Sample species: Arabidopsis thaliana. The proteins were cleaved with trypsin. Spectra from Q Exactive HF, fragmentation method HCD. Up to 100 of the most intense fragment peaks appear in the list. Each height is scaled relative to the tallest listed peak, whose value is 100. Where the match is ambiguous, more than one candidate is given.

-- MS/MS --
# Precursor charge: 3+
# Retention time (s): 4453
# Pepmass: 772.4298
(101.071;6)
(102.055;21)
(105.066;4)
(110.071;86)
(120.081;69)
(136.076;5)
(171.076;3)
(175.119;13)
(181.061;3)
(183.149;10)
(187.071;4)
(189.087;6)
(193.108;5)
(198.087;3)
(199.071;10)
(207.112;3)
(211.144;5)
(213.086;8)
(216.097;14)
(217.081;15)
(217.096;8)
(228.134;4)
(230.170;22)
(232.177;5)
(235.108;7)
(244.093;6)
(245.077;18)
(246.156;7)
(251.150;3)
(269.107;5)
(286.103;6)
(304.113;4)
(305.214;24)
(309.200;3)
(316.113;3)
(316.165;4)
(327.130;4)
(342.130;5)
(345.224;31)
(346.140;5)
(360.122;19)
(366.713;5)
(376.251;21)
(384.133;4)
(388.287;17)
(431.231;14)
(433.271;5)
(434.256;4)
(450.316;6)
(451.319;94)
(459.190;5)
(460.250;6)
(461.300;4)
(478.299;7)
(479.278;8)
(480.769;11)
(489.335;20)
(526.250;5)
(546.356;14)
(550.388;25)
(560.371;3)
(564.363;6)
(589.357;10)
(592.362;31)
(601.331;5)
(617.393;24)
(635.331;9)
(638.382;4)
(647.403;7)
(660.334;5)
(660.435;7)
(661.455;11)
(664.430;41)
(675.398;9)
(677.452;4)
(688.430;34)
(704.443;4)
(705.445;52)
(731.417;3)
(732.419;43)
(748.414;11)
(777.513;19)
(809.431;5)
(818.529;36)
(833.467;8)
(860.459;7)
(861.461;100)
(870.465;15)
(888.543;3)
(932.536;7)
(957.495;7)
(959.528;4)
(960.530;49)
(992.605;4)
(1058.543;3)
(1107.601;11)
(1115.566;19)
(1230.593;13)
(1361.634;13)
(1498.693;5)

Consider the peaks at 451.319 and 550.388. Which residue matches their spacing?
Taking the difference yields 99.069, in agreement with valine (V), residue mass 99.068.

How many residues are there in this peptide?
Residue count: 16.

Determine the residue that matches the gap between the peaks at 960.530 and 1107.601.
The two peaks differ by 147.071; this matches phenylalanine (F), residue mass 147.068.

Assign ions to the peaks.
101.071 -> imm Q | 102.055 -> imm E | 120.081 -> imm F | 244.093 -> internal GAD | 286.103 -> internal SES-18 | 304.113 -> internal SES | 305.214 -> cleaved tag | 316.113 -> internal ADE | 376.251 -> b1 | 451.319 -> y1 | 489.335 -> b2 | 546.356 -> b3 | 550.388 -> y2 | 617.393 -> b4 | 647.403 -> y3-17 | 664.430 -> y3 | 732.419 -> b5 | 777.513 -> y4 | 833.467 -> a6 | 861.461 -> b6 | 888.543 -> y5-17 | 932.536 -> a7 | 960.530 -> b7 | 992.605 -> y6 | 1107.601 -> b8

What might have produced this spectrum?
  [TMTpro]-ALGADEVFSESQLNVK[TMTpro] (secure)